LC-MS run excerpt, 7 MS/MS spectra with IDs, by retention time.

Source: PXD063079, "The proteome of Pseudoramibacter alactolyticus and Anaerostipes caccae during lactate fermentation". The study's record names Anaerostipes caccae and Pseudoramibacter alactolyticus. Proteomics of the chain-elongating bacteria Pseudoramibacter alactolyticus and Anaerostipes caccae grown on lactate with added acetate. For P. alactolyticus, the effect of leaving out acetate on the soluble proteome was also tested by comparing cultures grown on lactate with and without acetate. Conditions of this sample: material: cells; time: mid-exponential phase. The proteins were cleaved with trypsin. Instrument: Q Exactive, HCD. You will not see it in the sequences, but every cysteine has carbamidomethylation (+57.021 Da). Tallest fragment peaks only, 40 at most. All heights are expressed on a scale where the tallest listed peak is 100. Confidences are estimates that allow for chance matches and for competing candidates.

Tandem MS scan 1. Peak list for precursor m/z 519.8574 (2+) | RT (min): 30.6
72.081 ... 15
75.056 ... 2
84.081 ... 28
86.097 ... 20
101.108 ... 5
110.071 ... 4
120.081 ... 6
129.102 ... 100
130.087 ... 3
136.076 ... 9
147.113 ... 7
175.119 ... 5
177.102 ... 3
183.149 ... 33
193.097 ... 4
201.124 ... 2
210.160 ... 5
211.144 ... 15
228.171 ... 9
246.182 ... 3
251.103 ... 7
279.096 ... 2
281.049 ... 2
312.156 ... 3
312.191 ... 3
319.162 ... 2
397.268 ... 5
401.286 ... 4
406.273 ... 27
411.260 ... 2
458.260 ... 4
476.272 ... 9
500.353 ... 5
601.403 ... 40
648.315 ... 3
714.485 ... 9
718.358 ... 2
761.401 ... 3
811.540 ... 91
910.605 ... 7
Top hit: KVPITVLIR (0.99)
Ions assigned: y1 (175.119), y3 (401.286), y4 (500.353), y5 (601.403), y6 (714.485), y7 (811.540), y7++ (406.273), y8 (910.605), b2 (228.171), y7-H2O++ (397.268), b2-H2O (210.160), b2-NH3 (211.144), a1 (101.108), int TV (201.124), int PIT (312.191), int VPIT (411.260), Imm-V (72.081), Imm-K-NH3 (84.081), Imm-L/I (86.097)

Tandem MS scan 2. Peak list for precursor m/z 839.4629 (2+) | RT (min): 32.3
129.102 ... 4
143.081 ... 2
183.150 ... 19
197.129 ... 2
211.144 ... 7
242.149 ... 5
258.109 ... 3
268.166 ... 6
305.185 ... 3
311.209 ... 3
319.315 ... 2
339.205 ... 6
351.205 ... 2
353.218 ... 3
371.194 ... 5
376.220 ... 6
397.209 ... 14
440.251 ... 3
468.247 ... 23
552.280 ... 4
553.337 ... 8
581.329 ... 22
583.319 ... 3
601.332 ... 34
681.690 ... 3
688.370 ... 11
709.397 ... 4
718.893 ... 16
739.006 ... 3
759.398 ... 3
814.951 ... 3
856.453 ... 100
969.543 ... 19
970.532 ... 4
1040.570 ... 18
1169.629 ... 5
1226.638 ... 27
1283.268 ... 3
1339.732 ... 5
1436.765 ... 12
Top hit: AAVPIGEALPASPGAATGK (0.99)
Ions assigned: y3 (305.185), y4 (376.220), y7 (601.332), y8 (688.370), y9 (759.398), y10 (856.453), y11 (969.543), y12 (1040.570), y13 (1169.629), y14 (1226.638), y15 (1339.732), y16 (1436.765), y16++ (718.893), b2 (143.081), b3 (242.149), b4 (339.205), b8 (709.397), y1-H2O (129.102), y7-H2O (583.319), y9-H2O++ (371.194), a4 (311.209), int PI-CO (183.150), int VP (197.129), int PI (211.144), int GEA (258.109), int AVP (268.166), int ALPA (353.218), int PIGE (397.209), int PIGEA (468.247), int PIGEAL (581.329)

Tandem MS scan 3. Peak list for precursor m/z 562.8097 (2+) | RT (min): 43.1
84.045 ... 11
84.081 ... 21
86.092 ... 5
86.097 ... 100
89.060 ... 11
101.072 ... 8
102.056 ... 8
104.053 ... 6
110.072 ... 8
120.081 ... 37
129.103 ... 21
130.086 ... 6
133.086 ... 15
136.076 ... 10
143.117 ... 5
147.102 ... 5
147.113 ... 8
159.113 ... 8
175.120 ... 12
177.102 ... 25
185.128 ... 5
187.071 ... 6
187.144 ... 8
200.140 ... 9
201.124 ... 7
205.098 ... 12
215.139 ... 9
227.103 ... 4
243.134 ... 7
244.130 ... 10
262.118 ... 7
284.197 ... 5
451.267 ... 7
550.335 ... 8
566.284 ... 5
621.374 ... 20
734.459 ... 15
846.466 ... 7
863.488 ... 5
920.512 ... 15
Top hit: GFGEIAVLYR (0.99)
Ions assigned: y1 (175.120), y3 (451.267), y4 (550.335), y5 (621.374), y6 (734.459), y7 (863.488), y8 (920.512), b2 (205.098), b3 (262.118), y7-NH3 (846.466), a2 (177.102), int IA (185.128), int GE (187.071), int EI-CO (215.139), int EI (243.134), int IAV (284.197), Imm-E-H2O (84.045), Imm-L/I (86.097), Imm-E (102.056), Imm-F (120.081), Imm-Y (136.076)

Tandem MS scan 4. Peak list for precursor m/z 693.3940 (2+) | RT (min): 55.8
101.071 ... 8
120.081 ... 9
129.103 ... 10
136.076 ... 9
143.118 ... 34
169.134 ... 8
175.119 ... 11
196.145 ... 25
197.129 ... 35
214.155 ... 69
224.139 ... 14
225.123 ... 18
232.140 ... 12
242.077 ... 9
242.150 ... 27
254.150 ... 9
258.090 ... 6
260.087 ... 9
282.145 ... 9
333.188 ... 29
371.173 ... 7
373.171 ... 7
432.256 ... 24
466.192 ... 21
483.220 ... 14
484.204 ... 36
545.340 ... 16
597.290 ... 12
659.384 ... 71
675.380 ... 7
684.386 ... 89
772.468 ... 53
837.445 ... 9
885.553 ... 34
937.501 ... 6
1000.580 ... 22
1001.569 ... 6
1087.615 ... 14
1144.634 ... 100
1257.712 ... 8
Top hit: QLGSDLINLVTGR (0.99)
Ions assigned: y1 (175.119), y2 (232.140), y3 (333.188), y4 (432.256), y5 (545.340), y6 (659.384), y7 (772.468), y8 (885.553), y9 (1000.580), y10 (1087.615), y11 (1144.634), y12 (1257.712), b2 (242.150), b2-H2O (224.139), b2-NH3 (225.123), b3-NH3 (282.145), b5-H2O (483.220), b5-NH3 (484.204), b6-NH3 (597.290), b9-NH3 (937.501), a1 (101.071), a2 (214.155), prec-H2O++ (684.386), int GSD-H2O (242.077), int GSD (260.087), int LGSD (373.171)

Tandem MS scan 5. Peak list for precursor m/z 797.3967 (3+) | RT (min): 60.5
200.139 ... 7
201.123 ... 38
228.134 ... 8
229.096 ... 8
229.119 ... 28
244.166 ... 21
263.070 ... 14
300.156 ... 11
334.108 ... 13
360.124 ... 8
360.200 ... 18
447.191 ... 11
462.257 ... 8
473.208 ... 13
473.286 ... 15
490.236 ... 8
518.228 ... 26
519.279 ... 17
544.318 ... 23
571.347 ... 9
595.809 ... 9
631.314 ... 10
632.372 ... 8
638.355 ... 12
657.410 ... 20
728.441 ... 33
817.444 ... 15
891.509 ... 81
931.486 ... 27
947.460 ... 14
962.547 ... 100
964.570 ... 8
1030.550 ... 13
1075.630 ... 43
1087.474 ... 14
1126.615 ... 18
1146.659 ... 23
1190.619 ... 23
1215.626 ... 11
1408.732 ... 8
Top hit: NLGGIEEMNEIPDM(ox)IFIVDPK (0.90)
Ions assigned: y2 (244.166), y5 (571.347), y10 (1190.619), y10++ (595.809), b2 (228.134), b10 (1087.474), y10-CH4SO (1126.615), a2 (200.139)
Probable second peptide in the scan: ALDM(ox)ALAYALAIGGAR, charge 2, m/z 796.93; its peaks: b3 (300.156), y4 (360.200), b4 (447.191), y5 (473.286), b5 (518.228), y6 (544.318), b6 (631.314), y7 (657.410), y8 (728.441), y9 (891.509), y10 (962.547), y11 (1075.630), y12 (1146.659), y14 (1408.732)

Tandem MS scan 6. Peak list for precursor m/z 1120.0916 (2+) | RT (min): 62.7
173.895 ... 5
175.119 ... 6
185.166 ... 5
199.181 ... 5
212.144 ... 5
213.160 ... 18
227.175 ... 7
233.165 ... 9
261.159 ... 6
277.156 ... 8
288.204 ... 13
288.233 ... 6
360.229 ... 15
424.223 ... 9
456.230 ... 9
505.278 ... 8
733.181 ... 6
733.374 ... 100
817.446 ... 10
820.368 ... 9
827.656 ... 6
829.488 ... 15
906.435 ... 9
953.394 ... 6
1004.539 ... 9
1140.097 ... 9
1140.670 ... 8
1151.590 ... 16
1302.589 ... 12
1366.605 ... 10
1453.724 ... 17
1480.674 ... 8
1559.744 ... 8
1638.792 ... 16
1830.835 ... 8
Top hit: VLFLQGGASSQFSAIPMNLMK (0.90)
Ions assigned: y4 (505.278), y6 (733.374), y9 (1004.539), y10 (1151.590), y13 (1453.724), y16 (1638.792), b2 (213.160), b3 (360.229), a2 (185.166), int LF-CO (233.165), int LF (261.159), int IPMN (456.230)

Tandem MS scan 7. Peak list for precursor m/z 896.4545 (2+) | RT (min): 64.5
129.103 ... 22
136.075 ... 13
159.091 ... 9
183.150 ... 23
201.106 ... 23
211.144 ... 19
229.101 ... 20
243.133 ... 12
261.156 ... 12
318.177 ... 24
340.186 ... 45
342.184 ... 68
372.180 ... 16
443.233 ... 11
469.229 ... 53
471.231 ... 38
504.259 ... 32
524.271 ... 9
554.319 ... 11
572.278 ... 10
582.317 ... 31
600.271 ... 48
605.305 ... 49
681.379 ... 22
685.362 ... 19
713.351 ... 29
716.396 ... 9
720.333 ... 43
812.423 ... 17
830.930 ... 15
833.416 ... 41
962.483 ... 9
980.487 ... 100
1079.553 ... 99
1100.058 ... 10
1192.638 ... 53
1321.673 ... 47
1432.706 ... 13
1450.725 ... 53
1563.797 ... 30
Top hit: MPLEEIVFLDTWGNK (0.99)
Ions assigned: y2 (261.156), y3 (318.177), y4 (504.259), y5 (605.305), y6 (720.333), y7 (833.416), y8 (980.487), y9 (1079.553), y10 (1192.638), y11 (1321.673), y12 (1450.725), y13 (1563.797), y14++ (830.930), b2 (229.101), b3 (342.184), b4 (471.231), b5 (600.271), b6 (713.351), b7 (812.423), y1-H2O (129.103), y8-H2O (962.483), y12-H2O (1432.706), a2 (201.106), a4 (443.233), a5 (572.278), a6 (685.362), int PL-CO (183.150), int PL (211.144), int LE (243.133), int PLE (340.186), int LEE (372.180), int PLEE (469.229), int PLEEI (582.317), int PLEEIV (681.379), Imm-W (159.091)